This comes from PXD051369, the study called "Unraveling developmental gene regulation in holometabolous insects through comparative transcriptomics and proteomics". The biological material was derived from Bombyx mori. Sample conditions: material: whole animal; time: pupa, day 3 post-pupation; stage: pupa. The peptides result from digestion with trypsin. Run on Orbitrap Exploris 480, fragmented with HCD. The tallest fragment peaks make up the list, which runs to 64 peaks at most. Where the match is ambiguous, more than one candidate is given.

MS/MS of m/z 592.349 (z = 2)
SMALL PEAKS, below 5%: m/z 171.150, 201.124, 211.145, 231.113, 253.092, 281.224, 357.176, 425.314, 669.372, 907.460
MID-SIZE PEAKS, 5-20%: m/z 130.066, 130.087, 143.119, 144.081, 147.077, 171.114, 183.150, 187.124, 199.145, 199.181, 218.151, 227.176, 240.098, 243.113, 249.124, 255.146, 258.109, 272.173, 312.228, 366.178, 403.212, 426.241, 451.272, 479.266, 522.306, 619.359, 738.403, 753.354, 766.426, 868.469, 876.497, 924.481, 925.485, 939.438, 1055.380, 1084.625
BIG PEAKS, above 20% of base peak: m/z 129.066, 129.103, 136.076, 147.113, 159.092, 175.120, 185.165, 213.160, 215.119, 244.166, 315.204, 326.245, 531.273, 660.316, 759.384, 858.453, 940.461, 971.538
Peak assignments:
175.120: y1
272.173: y2
403.212: y3
531.273: y4
660.316: y5
759.384: y6
858.453: y7
971.538: y8
1084.625: y9
213.160: b2
326.245: b3
425.314: b4
255.146: y2-NH3
185.165: a2
171.150: internal VV-CO
199.145: internal VV
199.181: internal LL-CO
227.176: internal LL
240.098: internal EQ-H2O
258.109: internal EQ
312.228: internal LVV
357.176: internal VEQ
Leading candidate: VLLVVEQMPR 0.99
Bonds covered: 9 of 9 | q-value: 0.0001 | Neutral mass: 1182.683 Da